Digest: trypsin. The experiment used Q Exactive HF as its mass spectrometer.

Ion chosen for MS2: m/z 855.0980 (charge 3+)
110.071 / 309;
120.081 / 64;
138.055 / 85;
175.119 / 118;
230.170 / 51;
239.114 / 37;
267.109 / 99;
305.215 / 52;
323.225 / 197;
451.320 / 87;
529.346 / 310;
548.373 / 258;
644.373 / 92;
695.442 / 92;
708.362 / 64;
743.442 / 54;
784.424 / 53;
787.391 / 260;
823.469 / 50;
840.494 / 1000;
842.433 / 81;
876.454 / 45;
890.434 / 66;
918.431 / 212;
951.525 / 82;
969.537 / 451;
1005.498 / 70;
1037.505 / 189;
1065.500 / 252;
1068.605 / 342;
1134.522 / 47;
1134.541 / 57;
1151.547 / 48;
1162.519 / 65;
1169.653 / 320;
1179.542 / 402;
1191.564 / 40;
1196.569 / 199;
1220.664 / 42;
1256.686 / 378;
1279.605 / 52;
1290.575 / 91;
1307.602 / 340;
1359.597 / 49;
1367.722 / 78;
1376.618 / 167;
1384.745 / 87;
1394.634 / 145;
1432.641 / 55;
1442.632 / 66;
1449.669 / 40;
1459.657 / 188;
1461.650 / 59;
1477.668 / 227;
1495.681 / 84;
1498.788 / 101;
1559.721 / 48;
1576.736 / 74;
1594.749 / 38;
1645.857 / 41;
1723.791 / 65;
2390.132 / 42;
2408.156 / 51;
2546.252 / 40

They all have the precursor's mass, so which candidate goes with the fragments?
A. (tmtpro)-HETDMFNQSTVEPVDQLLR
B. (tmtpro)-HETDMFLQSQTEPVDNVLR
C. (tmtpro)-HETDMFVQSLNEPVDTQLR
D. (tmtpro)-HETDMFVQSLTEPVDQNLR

Option A: (tmtpro)-HETDMFNQSTVEPVDQLLR. b and y ions matched in the spectrum: 21 for A, 6 for B, 6 for C and 6 for D.

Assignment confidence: very high, 99%
Interpreted peaks: 110.071 = immonium H; 120.081 = immonium F; 175.119 = y1; 305.215 = whole tag; 529.346 = y4; 644.373 = y5; 743.442 = y6; 787.391 = b4; 823.469 = y7-NH3; 840.494 = y7; 890.434 = a5; 918.431 = b5; 951.525 = y8-H2O; 969.537 = y8; 1037.505 = a6; 1065.500 = b6; 1068.605 = y9; 1151.547 = a7; 1162.519 = b7-NH3; 1169.653 = y10; 1179.542 = b7; 1256.686 = y11; 1279.605 = a8; 1290.575 = b8-NH3; 1307.602 = b8; 1367.722 = y12-NH3; 1376.618 = b9-H2O; 1384.745 = y12; 1394.634 = b9; 1477.668 = b10-H2O; 1495.681 = b10; 1498.788 = y13; 1576.736 = b11-H2O; 1594.749 = b11; 1645.857 = y14; 1723.791 = b12